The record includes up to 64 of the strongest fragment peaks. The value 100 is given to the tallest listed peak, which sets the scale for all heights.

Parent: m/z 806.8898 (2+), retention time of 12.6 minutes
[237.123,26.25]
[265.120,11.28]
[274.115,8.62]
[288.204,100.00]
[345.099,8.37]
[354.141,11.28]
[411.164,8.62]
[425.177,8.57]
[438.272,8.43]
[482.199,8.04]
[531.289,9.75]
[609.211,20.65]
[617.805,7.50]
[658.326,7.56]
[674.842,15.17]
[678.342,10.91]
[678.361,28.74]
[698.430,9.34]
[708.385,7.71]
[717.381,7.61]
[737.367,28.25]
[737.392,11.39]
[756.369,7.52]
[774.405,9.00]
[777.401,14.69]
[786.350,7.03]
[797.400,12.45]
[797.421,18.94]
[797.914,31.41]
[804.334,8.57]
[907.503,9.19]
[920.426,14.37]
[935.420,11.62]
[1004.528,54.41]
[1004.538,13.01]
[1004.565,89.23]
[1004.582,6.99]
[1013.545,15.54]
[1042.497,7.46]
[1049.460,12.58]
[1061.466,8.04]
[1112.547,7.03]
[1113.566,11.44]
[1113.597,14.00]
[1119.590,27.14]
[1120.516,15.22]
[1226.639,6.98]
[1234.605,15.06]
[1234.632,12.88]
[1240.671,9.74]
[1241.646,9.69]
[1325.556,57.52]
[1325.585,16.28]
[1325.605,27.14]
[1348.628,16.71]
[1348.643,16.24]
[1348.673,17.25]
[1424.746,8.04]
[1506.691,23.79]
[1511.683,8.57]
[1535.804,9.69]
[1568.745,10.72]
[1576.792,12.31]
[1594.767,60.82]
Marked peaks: {"y2+": 288.204, "y4+": 531.289, "y5+": 678.361, "y7+": 907.503, "y8+": 1004.565, "y9+": 1119.590, "y10+": 1234.605, "y10++": 617.805, "y11+": 1348.643, "y12+": 1511.683, "y12++": 756.369, "b2+": 265.120, "b5+": 609.211, "b8+": 935.420, "b11+": 1325.556, "a2+": 237.123}
Peptide call: TYNDDPTKFQDLR
Chance of being right: 0.99
Modifications: none; Monoisotopic mass: 1611.7529 Da; Mass error: +7.5 ppm; Explained intensity: 39%; Cleavages seen: 9 of 12; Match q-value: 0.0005; Observed mass: 1611.765 Da; Order not fixed by the main ion series: T7-K8, Q10-D11, L12-R13

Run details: The digest was prepared with trypsin. Spectra from Q Exactive HF.